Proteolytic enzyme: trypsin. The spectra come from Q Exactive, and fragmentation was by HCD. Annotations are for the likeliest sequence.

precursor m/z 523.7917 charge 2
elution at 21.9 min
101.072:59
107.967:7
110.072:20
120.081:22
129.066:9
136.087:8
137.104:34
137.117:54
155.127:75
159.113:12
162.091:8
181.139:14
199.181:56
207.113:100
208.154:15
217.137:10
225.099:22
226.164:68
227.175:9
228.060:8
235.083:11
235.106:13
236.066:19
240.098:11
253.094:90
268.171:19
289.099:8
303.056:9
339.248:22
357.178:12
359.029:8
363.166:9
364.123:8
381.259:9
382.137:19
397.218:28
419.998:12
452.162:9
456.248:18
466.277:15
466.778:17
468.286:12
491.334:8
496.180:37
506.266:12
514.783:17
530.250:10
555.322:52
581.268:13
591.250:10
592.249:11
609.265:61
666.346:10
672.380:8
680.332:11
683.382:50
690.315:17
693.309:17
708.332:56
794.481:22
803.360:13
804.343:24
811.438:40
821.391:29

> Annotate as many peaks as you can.
mz,ion
110.072,imm H
137.117,y1-H2O
155.127,y1
208.154,y2-H2O
225.099,a2
226.164,y2
235.083,b2-H2O
253.094,b2
339.248,y3
357.178,ENI internal
364.123,b3-H2O
382.137,b3
456.248,ENIV internal
466.277,y8++
466.778,y8++ M+1
496.180,b4
514.783,parent-H2O++
581.268,a5
591.250,b5-H2O
609.265,b5
690.315,b6-H2O
708.332,b6
794.481,y7

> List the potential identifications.
#1 DHENIVIAK[+8.0142] (very high, 99%)

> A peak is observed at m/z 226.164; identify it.
Ion y2 is the peak at m/z 226.164: the last 2 residues (AK), charge 1+.

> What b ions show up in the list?
b2, b3, b4, b5 and b6.